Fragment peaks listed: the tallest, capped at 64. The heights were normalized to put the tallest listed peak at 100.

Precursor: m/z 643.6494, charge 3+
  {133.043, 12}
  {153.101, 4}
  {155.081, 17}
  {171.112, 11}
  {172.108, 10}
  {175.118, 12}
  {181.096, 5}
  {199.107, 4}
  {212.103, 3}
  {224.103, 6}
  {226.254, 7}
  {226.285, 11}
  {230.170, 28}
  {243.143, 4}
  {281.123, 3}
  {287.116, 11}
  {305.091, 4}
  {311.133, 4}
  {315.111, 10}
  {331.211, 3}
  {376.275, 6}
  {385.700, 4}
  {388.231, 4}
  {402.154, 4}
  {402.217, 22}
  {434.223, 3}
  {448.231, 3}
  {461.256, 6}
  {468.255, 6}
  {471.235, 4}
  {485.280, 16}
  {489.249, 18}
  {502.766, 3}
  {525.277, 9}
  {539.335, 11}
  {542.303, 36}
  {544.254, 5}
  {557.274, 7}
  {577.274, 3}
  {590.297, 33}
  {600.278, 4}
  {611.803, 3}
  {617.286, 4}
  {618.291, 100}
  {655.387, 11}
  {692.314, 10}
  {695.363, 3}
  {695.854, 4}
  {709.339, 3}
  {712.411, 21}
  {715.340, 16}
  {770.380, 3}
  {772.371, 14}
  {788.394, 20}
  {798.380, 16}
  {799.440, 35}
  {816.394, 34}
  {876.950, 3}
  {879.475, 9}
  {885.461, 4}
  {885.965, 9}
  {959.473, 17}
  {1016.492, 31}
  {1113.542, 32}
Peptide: [+229.1629]-GDSEPTPGC[+57.0215]SGLGPGGVR
Reliability: 99%
Lower-ranked matches: n/a
PTMs: a TMT 6/10/11-plex tag on the N-terminus and carbamidomethylation on C9; Elemental formula: C76[13C]4H130N23[15N]O29S; Calculated mass: 1927.9261 Da; Backbone bonds with an ion: 15 of 17; From protein: tRNA-splicing endonuclease subunit Sen15 (TSEN15, Q8WW01); Position in protein: 5-22; Species: Homo sapiens; Neutral mass: 1927.926 Da
What each peak is: 133.043: Imm-C(cam), 155.081: PG internal, 171.112: GL internal, 175.118: y1, 181.096: PT-H2O internal, 199.107: PT internal, 212.103: GPG internal, 230.170: whole tag, 243.143: y5^2, 305.091: GC[+57.0215]S internal, 315.111: PGC[+57.0215] internal, 331.211: y3, 388.231: y4, 402.217: b2, 461.256: a3, 468.255: y5-NH3, 471.235: b3-H2O, 485.280: y5, 489.249: b3, 525.277: y6-NH3, 542.303: y6, 557.274: y12^2, 590.297: a4, 600.278: b4-H2O, 618.291: b4, 655.387: y7, 712.411: y8, 715.340: b5, 788.394: a6, 798.380: b6-H2O, 799.440: y9, 816.394: b6, 959.473: y10, 1016.492: y11, 1113.542: y12

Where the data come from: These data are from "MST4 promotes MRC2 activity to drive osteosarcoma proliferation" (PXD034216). Sample from Homo sapiens. Recorded for this sample: strain: SaOS-2; material: osteosarcoma cells; tmt mix: MST4 overexpression and empty vector control, three replicates each. Enzymatic digestion was performed using trypsin. Instrument used: Orbitrap Fusion. Fragmentation used: HCD.